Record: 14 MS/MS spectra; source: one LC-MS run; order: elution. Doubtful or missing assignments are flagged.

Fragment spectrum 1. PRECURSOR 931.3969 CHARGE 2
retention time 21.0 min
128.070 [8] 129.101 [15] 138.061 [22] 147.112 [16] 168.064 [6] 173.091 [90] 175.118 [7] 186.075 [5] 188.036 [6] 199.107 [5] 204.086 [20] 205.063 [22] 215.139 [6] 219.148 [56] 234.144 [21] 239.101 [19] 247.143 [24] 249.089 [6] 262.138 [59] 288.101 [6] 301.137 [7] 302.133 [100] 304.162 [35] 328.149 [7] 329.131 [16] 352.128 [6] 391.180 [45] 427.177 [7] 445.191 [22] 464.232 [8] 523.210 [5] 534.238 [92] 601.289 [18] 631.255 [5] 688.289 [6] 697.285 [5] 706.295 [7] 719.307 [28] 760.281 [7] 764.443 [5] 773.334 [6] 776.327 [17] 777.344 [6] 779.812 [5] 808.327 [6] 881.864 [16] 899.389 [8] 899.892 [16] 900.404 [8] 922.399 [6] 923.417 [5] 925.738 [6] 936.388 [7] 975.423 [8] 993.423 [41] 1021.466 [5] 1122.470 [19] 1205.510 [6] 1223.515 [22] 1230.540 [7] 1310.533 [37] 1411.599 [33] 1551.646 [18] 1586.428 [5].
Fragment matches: 147.11 y1+, 234.14 y2+, 464.23 y4+, 601.29 y5+, 773.33 y6+, 936.39 y7+, 993.42 y8+, 1122.47 y9+, 1223.52 y10+, 1310.53 y11+, 1411.60 y12+, 706.30 y12++, 779.81 y13++, 808.33 y14++, 881.86 y15++, 247.14 b2+, 304.16 b3+, 129.10 y1-H2O+, 975.42 y8-H2O+, 1205.51 y10-H2O+, 697.29 y12-H2O++, 1551.65 y14-CH4SO+, 776.33 y14-CH4SO++, 534.24 b5-H2O+, 219.15 a2+, 899.39 precursor-CH4SO++, 922.40 precursor-H2O++, 205.06 int(GM(+15.99)), 249.09 int(M(+15.99)T), 352.13 int(FGM(+15.99)), 899.89 precursor-CH4SO++ 13C
Sequence: VFGM(+15.99)TSTEGYD(+57.02)HTESK - 85%; else none of these - 15%
Modifications: oxidation on M4 and carbamidomethylation on D11
Formula: C78H116N20O31S
Precursor mass error: -2.3 ppm
Intensity explained: 52%
Protein: Flavodoxin-like domain-containing protein (PTTT1_LOCUS35102, A0A8J9X989)
Species: Phaeodactylum tricornutum
Neutral mass: 1860.779 Da
Stretches of unproven order: T13-E14

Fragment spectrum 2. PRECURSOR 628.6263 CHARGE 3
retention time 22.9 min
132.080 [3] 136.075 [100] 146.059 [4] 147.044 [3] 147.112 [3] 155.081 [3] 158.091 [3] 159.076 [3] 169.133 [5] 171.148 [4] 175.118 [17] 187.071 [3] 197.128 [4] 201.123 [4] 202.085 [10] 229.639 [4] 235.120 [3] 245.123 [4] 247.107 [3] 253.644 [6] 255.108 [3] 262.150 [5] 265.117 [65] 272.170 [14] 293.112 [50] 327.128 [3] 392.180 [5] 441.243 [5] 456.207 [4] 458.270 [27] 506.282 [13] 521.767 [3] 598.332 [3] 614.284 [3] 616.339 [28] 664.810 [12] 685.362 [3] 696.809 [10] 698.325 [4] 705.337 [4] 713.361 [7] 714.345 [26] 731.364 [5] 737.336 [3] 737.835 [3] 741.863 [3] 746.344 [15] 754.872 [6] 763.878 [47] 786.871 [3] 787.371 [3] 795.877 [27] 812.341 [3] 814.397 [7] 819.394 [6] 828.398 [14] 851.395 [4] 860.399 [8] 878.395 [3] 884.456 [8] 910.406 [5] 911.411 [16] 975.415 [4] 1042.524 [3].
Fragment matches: 175.12 y1+, 262.15 y2+, 458.27 y4+, 229.64 y4++, 616.34 y6+, 731.36 y7+, 878.40 y8+, 696.81 y12++, 746.34 y13++, 795.88 y14++, 860.40 y15++, 293.11 b2+, 392.18 b3+, 158.09 y1-NH3+, 245.12 y2-NH3+, 441.24 y4-NH3+, 598.33 y6-H2O+, 713.36 y7-H2O+, 714.35 y7-NH3+, 814.40 y8-CH4SO+, 975.42 y9-H2O+, 664.81 y12-CH4SO++, 737.34 y13-H2O++, 737.84 y13-NH3++, 763.88 y14-CH4SO++, 786.87 y14-H2O++, 787.37 y14-NH3++, 828.40 y15-CH4SO++, 851.40 y15-H2O++, 265.12 a2+, 159.08 int(GT), 169.13 int(PV-CO), 197.13 int(PV), 136.08 Imm-Y
Sequence: YEVVNREDM(+15.99)DGTPVSR via the M+1 peak - 99%
Modifications: oxidation on M9
Formula: C77H123N23O30S
Intensity explained: 78%
Protein: RNA pseudouridine synthase (PTTT1_LOCUS44102, A0A8J9TW21)
Species: Phaeodactylum tricornutum
Neutral mass: 1882.857 Da (M+1 peak)
Stretches of unproven order: N5-D8, G11-T12, P13-V14

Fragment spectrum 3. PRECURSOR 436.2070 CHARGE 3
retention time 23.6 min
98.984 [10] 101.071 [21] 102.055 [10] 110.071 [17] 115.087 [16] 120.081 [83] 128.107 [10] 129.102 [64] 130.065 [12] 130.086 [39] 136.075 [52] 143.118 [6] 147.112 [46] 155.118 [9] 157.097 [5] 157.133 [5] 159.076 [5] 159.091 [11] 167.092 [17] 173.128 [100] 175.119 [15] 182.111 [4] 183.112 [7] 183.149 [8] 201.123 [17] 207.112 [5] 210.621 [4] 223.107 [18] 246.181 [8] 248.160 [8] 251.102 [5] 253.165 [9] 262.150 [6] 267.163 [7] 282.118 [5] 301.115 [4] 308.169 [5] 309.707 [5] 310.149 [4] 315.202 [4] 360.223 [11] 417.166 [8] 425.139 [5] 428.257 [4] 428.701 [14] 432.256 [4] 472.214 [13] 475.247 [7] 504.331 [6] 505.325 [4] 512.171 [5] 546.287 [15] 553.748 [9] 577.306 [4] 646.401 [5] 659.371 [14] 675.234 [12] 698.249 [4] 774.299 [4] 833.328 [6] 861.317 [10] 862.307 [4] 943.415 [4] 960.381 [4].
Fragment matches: 147.11 y1+, 246.18 y2+, 432.26 y3+, 428.70 y6++, 472.21 y7++, 553.75 y8++, 201.12 b2+, 129.10 y1-H2O+, 130.09 y1-NH3+, 183.11 b2-H2O+, 173.13 a2+, 425.14 int(H(+57.02)DD), 512.17 int(SH(+57.02)DD), 110.07 Imm-H, 136.08 Imm-Y, 159.09 Imm-W
Sequence: TVYSH(+57.02)DDWVK - 35%; else TVYSHDD(+57.02)WVK - 20%; else TVYSHD(+57.02)DWVK - 15%; else none of these - 30%
The peaks do not settle the modification site.
Neutral mass: 1305.599 Da

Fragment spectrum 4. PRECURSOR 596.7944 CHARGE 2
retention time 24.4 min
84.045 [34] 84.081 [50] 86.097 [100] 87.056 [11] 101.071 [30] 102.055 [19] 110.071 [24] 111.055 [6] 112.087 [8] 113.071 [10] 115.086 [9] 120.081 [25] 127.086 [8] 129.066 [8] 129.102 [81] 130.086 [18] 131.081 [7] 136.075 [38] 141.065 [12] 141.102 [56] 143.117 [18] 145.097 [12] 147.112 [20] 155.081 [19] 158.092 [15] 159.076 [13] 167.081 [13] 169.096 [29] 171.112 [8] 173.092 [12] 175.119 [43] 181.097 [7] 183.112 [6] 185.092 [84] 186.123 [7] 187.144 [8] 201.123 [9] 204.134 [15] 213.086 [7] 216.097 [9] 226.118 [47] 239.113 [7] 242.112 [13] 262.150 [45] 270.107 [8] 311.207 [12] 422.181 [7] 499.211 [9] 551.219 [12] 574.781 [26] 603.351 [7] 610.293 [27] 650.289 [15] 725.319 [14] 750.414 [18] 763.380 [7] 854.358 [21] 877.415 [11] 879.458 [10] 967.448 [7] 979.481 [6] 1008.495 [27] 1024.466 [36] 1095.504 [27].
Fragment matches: 175.12 y1+, 422.18 y3+, 551.22 y4+, 650.29 y5+, 763.38 y6+, 877.42 y7+, 173.09 b2+, 158.09 y1-NH3+, 155.08 b2-H2O+, 226.12 b3-H2O+, 145.10 a2+, 84.05 Imm-E-H2O, 86.10 Imm-L/I, 87.06 Imm-N, 102.06 Imm-E, 112.09 Imm-R-NH3
Sequence: ATAANLVESC(+57.02)R via the M+1 peak - 99%
Modifications: carbamidomethylation on C10
Formula: C47H82N16O18S
Intensity explained: 28%
Protein: Secreted protein (PHATRDRAFT_34157, B7FUW4)
Species: Phaeodactylum tricornutum
Neutral mass: 1191.574 Da (M+1 peak)
Stretches of unproven order: A1-T2, S9-C10

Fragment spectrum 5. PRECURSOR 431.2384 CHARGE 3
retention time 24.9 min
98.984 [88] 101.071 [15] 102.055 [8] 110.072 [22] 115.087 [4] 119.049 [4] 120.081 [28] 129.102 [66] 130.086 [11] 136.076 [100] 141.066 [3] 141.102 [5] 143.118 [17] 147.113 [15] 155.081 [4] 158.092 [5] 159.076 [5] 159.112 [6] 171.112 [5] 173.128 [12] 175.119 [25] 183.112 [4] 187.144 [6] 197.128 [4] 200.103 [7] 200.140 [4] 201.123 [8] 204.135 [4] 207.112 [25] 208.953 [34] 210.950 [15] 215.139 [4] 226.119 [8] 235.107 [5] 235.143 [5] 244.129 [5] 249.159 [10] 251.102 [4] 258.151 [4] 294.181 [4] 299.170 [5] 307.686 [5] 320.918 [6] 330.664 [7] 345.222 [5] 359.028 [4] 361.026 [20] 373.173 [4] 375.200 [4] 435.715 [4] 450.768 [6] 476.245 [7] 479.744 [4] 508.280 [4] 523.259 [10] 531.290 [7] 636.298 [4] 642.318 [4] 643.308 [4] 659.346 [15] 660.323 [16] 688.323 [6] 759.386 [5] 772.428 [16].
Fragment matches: 175.12 y1+, 345.22 y3+, 531.29 y4+, 659.35 y5+, 772.43 y6+, 450.77 y7++, 508.28 y8++, 158.09 y1-NH3+, 642.32 y5-NH3+, 249.16 a2+, 101.07 Imm-Q, 136.08 Imm-Y
Sequence: IYDKLQE(+57.02)VAR - 75%; else none of these - 25%
Neutral mass: 1290.693 Da

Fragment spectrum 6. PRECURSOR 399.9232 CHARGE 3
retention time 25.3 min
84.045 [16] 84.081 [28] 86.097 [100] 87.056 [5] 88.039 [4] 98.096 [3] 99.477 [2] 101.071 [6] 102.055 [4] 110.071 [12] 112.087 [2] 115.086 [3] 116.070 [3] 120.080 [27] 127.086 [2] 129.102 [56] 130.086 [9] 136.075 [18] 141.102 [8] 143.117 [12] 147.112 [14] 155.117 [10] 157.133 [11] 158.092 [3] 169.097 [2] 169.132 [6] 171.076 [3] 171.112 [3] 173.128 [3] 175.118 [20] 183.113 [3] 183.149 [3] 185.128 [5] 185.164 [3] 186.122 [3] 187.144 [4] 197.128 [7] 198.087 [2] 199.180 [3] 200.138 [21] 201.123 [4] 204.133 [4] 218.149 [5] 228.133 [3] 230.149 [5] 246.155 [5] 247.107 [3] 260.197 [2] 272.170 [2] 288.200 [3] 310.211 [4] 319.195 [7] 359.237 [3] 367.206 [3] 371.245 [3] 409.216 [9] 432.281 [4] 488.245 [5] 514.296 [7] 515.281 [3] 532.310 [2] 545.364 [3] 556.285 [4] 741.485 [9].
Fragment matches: 147.11 y1+, 218.15 y2+, 319.20 y3+, 432.28 y4+, 545.36 y5+, 741.49 y7+, 371.25 y7++, 228.13 b2+, 129.10 y1-H2O+, 130.09 y1-NH3+, 201.12 y2-NH3+, 87.06 a1+, 200.14 a2+, 310.21 int(PVI), 84.08 Imm-K-NH3, 86.10 Imm-L/I
Sequence: (+57.02)-GITKPVIITAK - 65%; else none of these - 35%
Neutral mass: 1196.748 Da

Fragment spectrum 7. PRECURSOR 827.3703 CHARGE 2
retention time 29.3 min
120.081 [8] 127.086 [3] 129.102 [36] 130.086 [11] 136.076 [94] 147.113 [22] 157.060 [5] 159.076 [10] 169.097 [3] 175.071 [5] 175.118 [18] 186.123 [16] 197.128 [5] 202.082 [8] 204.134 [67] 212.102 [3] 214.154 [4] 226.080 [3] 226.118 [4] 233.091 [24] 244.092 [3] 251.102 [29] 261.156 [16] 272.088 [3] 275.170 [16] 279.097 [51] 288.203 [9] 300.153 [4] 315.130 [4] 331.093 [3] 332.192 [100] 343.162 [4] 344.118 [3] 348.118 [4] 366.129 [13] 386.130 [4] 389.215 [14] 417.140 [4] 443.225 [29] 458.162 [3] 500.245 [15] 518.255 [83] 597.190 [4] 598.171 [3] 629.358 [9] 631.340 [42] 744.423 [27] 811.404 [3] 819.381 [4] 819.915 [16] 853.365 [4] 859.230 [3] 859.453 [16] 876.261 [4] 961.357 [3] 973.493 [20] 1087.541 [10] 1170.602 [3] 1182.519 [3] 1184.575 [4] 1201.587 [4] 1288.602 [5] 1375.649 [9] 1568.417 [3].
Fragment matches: 147.11 y1+, 204.13 y2+, 275.17 y3+, 332.19 y4+, 518.26 y5+, 631.34 y6+, 744.42 y7+, 859.45 y8+, 973.49 y9+, 1087.54 y10+, 1201.59 y11+, 1288.60 y12+, 1375.65 y13+, 279.10 b2+, 366.13 b3+, 129.10 y1-H2O+, 130.09 y1-NH3+, 186.12 y2-H2O+, 500.25 y5-H2O+, 348.12 b3-H2O+, 251.10 a2+, 157.06 int(SS-H2O), 175.07 int(SS), 202.08 int(SN), 226.08 int(E(+57.02)G-H2O), 244.09 int(E(+57.02)G), 300.15 int(IE(+57.02)), 315.13 int(E(+57.02)GA), 343.16 int(NDL), 344.12 int(NND), 458.16 int(NNND), 136.08 Imm-Y
Sequence: YDSSNNNDLIE(+57.02)GAGK - 75%; else none of these - 25%
Neutral mass: 1652.726 Da

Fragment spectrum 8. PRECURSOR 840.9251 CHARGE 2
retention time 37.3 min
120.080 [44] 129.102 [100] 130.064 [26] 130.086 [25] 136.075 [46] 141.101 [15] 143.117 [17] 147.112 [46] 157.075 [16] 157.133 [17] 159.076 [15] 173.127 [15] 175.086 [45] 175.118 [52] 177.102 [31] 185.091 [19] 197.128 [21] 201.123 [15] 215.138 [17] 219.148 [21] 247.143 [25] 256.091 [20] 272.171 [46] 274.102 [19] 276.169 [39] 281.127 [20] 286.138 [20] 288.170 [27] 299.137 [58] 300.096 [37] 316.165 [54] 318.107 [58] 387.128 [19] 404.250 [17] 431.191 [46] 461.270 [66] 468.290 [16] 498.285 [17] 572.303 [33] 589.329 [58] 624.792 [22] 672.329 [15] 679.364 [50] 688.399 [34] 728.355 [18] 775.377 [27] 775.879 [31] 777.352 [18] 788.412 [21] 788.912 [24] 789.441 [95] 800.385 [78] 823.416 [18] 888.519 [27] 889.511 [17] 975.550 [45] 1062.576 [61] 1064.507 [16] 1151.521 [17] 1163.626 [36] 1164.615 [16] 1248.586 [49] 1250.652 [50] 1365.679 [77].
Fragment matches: 147.11 y1+, 404.25 y4+, 461.27 y5+, 589.33 y6+, 688.40 y7+, 789.44 y8+, 888.52 y9+, 975.55 y10+, 1062.58 y11+, 1163.63 y12+, 1250.65 y13+, 1365.68 y14+, 316.17 b2+, 431.19 b3+, 129.10 y1-H2O+, 130.09 y1-NH3+, 572.30 y6-NH3+, 775.38 y15-H2O++, 288.17 a2+, 775.88 y15-H2O++ 13C
Sequence: IW(+15.99)DSTSSVTVQGGSLK - 75%; else none of these - 25%
Neutral mass: 1679.836 Da

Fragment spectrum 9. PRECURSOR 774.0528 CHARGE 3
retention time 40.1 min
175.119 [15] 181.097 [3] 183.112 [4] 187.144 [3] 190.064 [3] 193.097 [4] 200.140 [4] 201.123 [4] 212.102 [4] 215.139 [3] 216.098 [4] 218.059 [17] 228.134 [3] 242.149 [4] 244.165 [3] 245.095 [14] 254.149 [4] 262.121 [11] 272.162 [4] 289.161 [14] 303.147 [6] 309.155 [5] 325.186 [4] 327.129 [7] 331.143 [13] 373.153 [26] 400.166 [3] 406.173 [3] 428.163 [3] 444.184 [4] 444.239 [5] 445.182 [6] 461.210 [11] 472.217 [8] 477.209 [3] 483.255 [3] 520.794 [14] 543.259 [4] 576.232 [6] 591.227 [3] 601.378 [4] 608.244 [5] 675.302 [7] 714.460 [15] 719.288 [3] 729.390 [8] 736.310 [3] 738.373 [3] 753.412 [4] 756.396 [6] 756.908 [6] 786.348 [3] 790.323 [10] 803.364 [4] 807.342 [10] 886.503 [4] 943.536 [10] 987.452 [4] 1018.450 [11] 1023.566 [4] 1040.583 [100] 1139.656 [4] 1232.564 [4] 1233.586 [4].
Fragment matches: 175.12 y1+, 601.38 y5+, 714.46 y6+, 886.50 y8+, 943.54 y9+, 1040.58 y10+, 520.79 y10++, 1139.66 y11+, 756.40 y14++, 218.06 b2+, 331.14 b3+, 445.18 b4+, 608.24 b5+, 736.31 b6+, 807.34 b7+, 1023.57 y10-NH3+, 428.16 b4-NH3+, 591.23 b5-NH3+, 719.29 b6-NH3+, 790.32 b7-NH3+, 190.06 a2+, 303.15 a3+, 200.14 int(IN-CO), 212.10 int(PGG), 228.13 int(IN), 245.10 int(PM(+15.99)), 254.15 int(VPG), 325.19 int(QVP), 327.13 int(PGGD), 373.15 int(PM(+15.99)Q), 406.17 int(NYQ), 477.21 int(NYQA)
Sequence: C(+57.02)GINYQAPM(+15.99)QVPGGDLAQVKR via the M+2 peak - 95%
Modifications: carbamidomethylation on C1 and oxidation on M9
Formula: C98H160N30O31S2
Intensity explained: 66%
Protein: Tubulin alpha chain (PHATRDRAFT_54534, B7G0C3)
Species: Phaeodactylum tricornutum
Neutral mass: 2319.137 Da (M+2 peak)
Stretches of unproven order: C1-G2, P8-Q10, G14-D15, A17-K20

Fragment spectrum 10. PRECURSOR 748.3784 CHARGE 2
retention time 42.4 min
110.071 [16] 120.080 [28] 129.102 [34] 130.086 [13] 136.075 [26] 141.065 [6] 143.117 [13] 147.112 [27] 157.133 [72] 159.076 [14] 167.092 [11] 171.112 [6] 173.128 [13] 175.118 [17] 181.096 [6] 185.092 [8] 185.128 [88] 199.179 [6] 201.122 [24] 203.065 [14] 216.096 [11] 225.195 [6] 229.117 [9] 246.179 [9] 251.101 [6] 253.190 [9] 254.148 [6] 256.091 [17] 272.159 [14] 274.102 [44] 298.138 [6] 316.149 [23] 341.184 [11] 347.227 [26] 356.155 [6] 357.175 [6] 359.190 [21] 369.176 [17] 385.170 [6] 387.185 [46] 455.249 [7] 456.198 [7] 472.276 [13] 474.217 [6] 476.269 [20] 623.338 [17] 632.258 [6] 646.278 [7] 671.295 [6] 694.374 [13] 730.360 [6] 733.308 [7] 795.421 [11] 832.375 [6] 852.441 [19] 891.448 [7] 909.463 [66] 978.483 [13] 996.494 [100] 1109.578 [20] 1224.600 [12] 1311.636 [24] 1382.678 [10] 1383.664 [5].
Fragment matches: 147.11 y1+, 246.18 y2+, 347.23 y3+, 476.27 y4+, 623.34 y5+, 694.37 y6+, 795.42 y7+, 852.44 y8+, 909.46 y9+, 996.49 y10+, 1109.58 y11+, 1224.60 y12+, 1311.64 y13+, 1382.68 y14+, 185.13 b2+, 272.16 b3+, 387.19 b4+, 129.10 y1-H2O+, 130.09 y1-NH3+, 891.45 y9-H2O+, 978.48 y10-H2O+, 254.15 b3-H2O+, 369.18 b4-H2O+, 157.13 a2+, 359.19 a4+, 141.07 int(AS-H2O), 159.08 int(AS), 173.13 int(LS-CO), 201.12 int(LS), 203.07 int(SD), 216.10 int(GGT), 229.12 int(DL), 256.09 int(ASD-H2O), 274.10 int(ASD), 298.14 int(SDL-H2O), 316.15 int(SDL), 120.08 Imm-F
Sequence: IASDLSGGTAFETVK - 90%
Modifications: none
Formula: C65H106N16O24
Precursor mass error: -9.6 ppm
Intensity explained: 80%
Protein: Uncharacterized protein (PTTT1_LOCUS11641, A0A8J9SRN8)
Species: Phaeodactylum tricornutum
Neutral mass: 1494.742 Da
Stretches of unproven order: none

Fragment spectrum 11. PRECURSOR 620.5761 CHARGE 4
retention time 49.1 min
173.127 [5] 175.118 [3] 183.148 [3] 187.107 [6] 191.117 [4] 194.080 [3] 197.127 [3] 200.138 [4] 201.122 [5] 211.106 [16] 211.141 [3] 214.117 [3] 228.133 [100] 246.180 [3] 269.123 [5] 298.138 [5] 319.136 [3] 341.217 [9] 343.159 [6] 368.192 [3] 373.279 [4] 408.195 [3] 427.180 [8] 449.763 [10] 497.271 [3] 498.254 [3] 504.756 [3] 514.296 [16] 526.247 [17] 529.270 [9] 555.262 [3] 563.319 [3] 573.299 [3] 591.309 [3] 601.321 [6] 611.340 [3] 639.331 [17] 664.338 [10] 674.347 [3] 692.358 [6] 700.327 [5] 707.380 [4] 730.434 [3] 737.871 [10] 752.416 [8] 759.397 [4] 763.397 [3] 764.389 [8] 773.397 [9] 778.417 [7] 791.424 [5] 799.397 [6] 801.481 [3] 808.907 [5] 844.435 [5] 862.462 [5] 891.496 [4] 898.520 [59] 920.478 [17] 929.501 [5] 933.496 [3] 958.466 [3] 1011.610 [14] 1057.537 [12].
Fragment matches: 246.18 y2+, 514.30 y5+, 601.32 y6+, 764.39 y7+, 920.48 y9+, 1057.54 y10+, 529.27 y10++, 664.34 y13++, 737.87 y14++, 773.40 y15++, 808.91 y16++, 201.12 b2+, 591.31 b5+, 692.36 b6+, 791.42 b7+, 862.46 b8+, 933.50 b9+, 497.27 y5-NH3+, 298.14 b3-H2O+, 573.30 b5-H2O+, 674.35 b6-H2O+, 799.40 b16-H2O++, 173.13 a2+, 563.32 a5+, 214.12 int(AAA), 269.12 int(PGN), 319.14 int(FGN), 368.19 int(PGNV), 408.20 int(GNVH)
Sequence: ISDKFTVAAAFGNVHGVYSPGNVK via the M+1 peak - 99%
Modifications: none
Formula: C113H172N30O33
Intensity explained: 33%
Protein: fructose-bisphosphate aldolase (FbaC2, Q84X64)
Species: Phaeodactylum tricornutum
Neutral mass: 2478.275 Da (M+1 peak)
Stretches of unproven order: I1-S2, D3-F5, G12-V14, G16-V17, P20-N22, V23-K24

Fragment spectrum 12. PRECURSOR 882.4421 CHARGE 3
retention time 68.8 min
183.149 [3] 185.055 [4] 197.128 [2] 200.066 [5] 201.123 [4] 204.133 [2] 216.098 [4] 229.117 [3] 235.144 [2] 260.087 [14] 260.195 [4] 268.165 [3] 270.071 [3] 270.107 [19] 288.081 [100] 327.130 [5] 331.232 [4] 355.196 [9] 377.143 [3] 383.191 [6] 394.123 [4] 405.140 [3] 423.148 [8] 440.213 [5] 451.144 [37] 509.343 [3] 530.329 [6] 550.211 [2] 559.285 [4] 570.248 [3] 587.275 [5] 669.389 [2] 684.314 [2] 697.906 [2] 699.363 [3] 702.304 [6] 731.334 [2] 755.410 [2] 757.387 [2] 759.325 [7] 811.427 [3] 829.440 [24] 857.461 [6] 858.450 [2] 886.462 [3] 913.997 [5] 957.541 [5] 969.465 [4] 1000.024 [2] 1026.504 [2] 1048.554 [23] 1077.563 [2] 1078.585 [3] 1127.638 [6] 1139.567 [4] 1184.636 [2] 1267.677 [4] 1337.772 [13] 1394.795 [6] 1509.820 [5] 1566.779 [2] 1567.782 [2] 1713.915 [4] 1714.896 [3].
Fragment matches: no assignments
Sequence: no reliable match
Neutral mass: 2644.304 Da

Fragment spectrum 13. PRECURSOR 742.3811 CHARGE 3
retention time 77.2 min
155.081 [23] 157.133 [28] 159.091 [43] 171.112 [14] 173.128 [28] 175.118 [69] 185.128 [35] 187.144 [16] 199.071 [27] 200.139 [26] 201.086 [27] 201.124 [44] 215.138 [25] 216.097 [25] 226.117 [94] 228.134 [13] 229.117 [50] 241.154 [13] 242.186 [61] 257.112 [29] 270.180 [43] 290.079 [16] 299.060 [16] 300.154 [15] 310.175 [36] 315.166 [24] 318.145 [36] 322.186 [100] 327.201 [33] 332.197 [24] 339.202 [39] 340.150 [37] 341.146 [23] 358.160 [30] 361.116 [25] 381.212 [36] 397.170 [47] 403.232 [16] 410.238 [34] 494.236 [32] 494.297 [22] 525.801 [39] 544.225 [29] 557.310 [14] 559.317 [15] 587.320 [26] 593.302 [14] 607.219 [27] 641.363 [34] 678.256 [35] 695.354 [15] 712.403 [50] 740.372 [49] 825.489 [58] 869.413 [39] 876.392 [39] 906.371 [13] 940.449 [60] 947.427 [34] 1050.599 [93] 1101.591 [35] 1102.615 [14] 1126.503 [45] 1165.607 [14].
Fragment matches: 310.18 y2+, 381.21 y3+, 494.30 y4+, 641.36 y5+, 712.40 y6+, 825.49 y7+, 1050.60 y9+, 525.80 y9++, 270.18 b2+, 327.20 b3+, 587.32 b5+, 876.39 b7+, 947.43 b8+, 242.19 a2+, 300.15 int(ALD), 318.15 int(GPY), 332.20 int(LAF), 339.20 int(PQL), 341.15 int(DPQ), 361.12 int(C(+57.02)EA), 403.23 int(AFIA), 410.24 int(PQLA), 557.31 int(PQLAF)
Sequence: (+57.02)-VLGPYC(+57.02)EALDPQLAFIAYK - 70%; else none of these - 30%
Neutral mass: 2224.121 Da

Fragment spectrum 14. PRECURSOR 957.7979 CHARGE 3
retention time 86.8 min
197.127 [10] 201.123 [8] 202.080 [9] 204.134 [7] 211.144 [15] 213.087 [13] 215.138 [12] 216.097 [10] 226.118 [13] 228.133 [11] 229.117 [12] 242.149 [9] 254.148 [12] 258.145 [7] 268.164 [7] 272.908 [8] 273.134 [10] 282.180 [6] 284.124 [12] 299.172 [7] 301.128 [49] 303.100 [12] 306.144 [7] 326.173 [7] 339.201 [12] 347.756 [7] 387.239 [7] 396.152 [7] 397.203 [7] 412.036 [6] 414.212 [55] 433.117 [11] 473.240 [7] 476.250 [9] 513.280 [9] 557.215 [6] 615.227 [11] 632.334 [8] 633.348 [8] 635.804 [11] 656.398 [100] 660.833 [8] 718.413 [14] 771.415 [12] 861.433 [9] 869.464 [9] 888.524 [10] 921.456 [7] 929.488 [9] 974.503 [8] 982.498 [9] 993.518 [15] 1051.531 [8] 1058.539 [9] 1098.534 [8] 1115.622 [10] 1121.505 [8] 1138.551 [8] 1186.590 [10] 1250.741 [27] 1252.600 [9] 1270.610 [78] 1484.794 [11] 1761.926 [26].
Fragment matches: 656.40 y5+, 771.42 y6+, 929.49 y8+, 1058.54 y9+, 1270.61 y11+, 635.80 y11++, 301.13 b2+, 414.21 b3+, 513.28 b4+, 1252.60 y11-H2O+, 1121.51 b9-H2O+, 273.13 a2+, 197.13 int(TI-H2O), 202.08 int(NS), 211.14 int(IP), 213.09 int(PD), 215.14 int(TI), 284.12 int(PE(+57.02)), 397.20 int(PE(+57.02)L), 615.23 int(PDESAD)
Sequence: NWLVFDNSYFTTIPDESADPE(+57.02)LLK - 30%; else NWLVFDNSYFTTIPDESADPELLK(+57.02) - 10%; else none of these - 60%
The peaks do not settle the modification site.
Neutral mass: 2870.372 Da

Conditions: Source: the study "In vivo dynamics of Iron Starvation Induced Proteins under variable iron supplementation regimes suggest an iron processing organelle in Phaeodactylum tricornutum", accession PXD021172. The specimen is from Phaeodactylum tricornutum. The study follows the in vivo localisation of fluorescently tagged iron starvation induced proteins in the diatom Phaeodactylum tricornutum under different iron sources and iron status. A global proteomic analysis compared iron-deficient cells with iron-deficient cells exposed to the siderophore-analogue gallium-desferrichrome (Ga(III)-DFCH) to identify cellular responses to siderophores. Sample details: material: cells. Peptides were generated by digestion with trypsin. Source instrument: Q Exactive Plus.